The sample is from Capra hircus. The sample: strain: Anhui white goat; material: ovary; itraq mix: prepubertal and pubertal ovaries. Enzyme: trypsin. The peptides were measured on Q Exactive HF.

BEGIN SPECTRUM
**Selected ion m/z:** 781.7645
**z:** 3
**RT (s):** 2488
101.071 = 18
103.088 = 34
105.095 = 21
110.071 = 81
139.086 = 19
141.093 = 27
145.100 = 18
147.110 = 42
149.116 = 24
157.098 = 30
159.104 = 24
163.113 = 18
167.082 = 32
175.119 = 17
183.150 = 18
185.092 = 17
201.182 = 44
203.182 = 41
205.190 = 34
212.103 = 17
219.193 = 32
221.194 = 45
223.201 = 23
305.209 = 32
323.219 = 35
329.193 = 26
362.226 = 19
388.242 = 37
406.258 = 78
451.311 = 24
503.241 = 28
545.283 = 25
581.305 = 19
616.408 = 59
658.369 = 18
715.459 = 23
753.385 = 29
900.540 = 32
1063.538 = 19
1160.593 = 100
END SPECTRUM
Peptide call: (+304.21)-TPIVGQPSVPGGPVHLC(+71.04)PGR
Certainty: likely
What each peak is: 1160.593 -> y11 | 110.071 -> imm. H | 406.258 -> b1 | 616.408 -> b3 | 900.540 -> b6 | 753.385 -> y6 | 503.241 -> y4 | 329.193 -> y3 | 545.283 -> int(PGGPVH) | 715.459 -> b4 | 1063.538 -> y10 | 101.071 -> imm. Q | 212.103 -> int(PGG) | 175.119 -> y1